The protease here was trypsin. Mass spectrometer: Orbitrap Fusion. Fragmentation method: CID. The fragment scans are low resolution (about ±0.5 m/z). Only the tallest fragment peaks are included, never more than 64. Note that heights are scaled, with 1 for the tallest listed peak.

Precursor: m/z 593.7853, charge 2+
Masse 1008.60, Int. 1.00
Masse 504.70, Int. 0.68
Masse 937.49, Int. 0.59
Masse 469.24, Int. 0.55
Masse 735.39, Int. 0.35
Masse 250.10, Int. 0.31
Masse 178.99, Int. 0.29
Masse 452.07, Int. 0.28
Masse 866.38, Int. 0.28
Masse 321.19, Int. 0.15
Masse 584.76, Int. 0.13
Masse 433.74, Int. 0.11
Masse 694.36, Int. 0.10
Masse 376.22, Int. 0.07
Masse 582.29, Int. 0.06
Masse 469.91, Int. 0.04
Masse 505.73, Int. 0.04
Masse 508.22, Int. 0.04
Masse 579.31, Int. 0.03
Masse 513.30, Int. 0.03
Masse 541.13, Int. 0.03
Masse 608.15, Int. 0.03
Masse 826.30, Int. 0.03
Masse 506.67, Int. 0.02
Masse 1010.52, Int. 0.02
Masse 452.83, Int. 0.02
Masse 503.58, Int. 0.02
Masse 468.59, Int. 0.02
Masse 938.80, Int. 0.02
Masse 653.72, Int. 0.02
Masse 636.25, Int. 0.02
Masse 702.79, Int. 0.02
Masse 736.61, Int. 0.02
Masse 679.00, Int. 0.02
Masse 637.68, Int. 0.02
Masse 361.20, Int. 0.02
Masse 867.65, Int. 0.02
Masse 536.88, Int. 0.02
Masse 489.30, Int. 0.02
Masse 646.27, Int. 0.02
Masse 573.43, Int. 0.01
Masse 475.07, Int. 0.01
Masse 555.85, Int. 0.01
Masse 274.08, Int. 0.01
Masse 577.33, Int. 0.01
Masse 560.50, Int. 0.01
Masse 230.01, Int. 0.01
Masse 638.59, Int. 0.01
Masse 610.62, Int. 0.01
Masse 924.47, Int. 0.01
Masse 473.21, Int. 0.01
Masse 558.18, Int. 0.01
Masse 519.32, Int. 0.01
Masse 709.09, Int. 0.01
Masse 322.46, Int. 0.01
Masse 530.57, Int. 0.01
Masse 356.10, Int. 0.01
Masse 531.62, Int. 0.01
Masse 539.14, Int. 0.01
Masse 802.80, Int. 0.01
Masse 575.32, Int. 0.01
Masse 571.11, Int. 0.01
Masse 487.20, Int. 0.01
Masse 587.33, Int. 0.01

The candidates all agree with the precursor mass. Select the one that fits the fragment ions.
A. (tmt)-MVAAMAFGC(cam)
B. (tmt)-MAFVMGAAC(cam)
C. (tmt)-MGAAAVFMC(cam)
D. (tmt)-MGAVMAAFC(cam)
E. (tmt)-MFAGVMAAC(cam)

It is E, (tmt)-MFAGVMAAC(cam). For the b and y ions, the match counts are 6 for A, 10 for B, 7 for C, 6 for D and 15 for E.

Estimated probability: 0.99
Ion assignments: 178.99 [y1], 250.10 [y2], 321.19 [y3], 452.07 [y4], 508.22 [b2], 579.31 [b3], 584.76 [p-H2O++], 608.15 [y6], 636.25 [b4], 735.39 [b5], 826.30 [y8], 866.38 [b6], 937.49 [b7], 1008.60 [b8]